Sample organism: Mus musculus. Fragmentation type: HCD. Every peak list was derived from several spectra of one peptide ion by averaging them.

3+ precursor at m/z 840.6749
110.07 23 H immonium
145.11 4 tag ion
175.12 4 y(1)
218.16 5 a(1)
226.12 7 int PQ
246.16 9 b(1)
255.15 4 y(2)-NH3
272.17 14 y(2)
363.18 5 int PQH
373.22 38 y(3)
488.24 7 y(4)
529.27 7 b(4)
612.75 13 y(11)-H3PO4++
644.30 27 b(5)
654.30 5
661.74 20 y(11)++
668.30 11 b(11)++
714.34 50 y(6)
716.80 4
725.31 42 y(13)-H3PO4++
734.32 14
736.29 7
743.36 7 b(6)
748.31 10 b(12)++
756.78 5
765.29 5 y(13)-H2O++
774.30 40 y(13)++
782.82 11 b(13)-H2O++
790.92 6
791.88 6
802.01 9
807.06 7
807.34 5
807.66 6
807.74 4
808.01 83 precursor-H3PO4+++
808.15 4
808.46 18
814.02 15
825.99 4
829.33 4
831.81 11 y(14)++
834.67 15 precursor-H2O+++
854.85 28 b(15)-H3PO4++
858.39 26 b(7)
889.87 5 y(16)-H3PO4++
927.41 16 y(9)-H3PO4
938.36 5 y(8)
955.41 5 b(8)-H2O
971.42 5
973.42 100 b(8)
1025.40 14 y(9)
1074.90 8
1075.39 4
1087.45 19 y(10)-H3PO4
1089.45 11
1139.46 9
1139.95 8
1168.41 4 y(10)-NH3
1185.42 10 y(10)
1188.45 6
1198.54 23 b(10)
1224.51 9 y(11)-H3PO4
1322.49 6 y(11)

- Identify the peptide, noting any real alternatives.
  [+144.1021]-TGPEDVDDPQHC[+57.0215]SGS[+79.9663]PEDTPR
Reliability: near certain, 98%

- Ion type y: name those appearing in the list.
  y1, y2, y3, y4, y6, y8, y9, y10, y11, y13 and y14.